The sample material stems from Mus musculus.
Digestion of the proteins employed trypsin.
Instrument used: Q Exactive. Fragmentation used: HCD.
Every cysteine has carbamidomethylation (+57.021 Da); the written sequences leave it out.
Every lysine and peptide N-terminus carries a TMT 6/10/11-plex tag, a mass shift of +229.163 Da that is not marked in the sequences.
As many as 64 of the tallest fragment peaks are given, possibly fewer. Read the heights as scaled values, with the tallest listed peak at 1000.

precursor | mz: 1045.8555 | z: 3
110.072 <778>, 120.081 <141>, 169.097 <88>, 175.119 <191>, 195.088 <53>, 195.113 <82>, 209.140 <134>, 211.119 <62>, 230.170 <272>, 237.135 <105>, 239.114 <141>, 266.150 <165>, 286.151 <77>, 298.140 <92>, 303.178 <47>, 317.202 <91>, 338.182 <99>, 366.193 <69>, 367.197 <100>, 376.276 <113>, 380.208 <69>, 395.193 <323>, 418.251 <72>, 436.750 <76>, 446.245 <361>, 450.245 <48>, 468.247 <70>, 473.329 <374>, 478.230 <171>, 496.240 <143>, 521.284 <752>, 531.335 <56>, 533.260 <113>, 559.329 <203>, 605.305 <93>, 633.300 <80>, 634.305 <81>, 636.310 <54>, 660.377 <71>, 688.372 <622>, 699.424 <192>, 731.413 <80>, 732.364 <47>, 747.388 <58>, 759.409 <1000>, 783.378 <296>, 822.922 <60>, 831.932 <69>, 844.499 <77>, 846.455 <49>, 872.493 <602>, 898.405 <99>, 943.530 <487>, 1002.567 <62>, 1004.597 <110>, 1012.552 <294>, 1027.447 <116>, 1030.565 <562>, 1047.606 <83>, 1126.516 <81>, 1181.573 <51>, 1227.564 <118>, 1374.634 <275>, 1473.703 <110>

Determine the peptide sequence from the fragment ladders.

Precursor: m/z 1045.8555; charge: 3+; neutral mass: 3134.545 Da.

y series, read from the C-terminus, beginning at water plus a proton (19.018):
y1 175.119: +156.101 = R
y2 303.178: +128.059 = Q
y3 450.245: +147.067 = F
y4 521.284: +71.039 = A
y5 636.310: +115.026 = D
y6 783.378: +147.068 = F
y7 898.405: +115.027 = D
y8 1027.447: +129.042 = E
y9 1126.516: +99.069 = V
y10 1227.564: +101.048 = T
y11 1374.634: +147.070 = F
y12 1473.703: +99.069 = V
What is left from the last y ion to MH+: 1661.85 = a gap, left open

Start at 1.007 (a proton) and follow the b series from the N-terminus:
b1 317.202: +316.195 = S with the terminal +229.16
b2 446.245: +129.043 = E
b3 559.329: +113.084 = L/I
b4 688.372: +129.043 = E
b5 759.409: +71.037 = A
b6 872.493: +113.084 = L/I
b7 943.530: +71.037 = A
b8 1030.565: +87.035 = S

Joining the ladders at b 1030.565 and y 1473.703: 632.29 = a gap, left open

From these steps alone: SELEALAS[632.29 Da]VFTVEDFDAFQR. Any L could be I.

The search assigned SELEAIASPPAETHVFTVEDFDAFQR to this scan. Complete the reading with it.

632.29 = PPAETH (calculated 632.292)
Its calculated mass is 3134.540 Da, and the precursor gives 3134.545.

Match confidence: very strong
What each peak is: 110.072 is imm. H; 120.081 is imm. F; 169.097 is internal-PA; 175.119 is y1; 195.113 is internal-PP; 209.140 is internal-HV-CO; 211.119 is internal-TH-CO; 230.170 is whole tag; 237.135 is internal-HV; 239.114 is internal-TH; 266.150 is internal-PPA; 286.151 is y2-NH3; 298.140 is internal-PAE; 303.178 is y2; 317.202 is b1; 338.182 is internal-THV; 395.193 is internal-PPAE; 418.251 is a2; 446.245 is b2; 450.245 is y3; 496.240 is internal-PPAET; 521.284 is y4; 531.335 is a3; 559.329 is b3; 633.300 is internal-PPAETH; 636.310 is y5; 660.377 is a4; 688.372 is b4; 731.413 is a5; 759.409 is b5; 783.378 is y6; 822.922 is b14-H2O²⁺; 831.932 is b14²⁺; 844.499 is a6; 872.493 is b6; 898.405 is y7; 943.530 is b7; 1002.567 is a8; 1012.552 is b8-H2O; 1027.447 is y8; 1030.565 is b8; 1126.516 is y9; 1227.564 is y10; 1374.634 is y11; 1473.703 is y12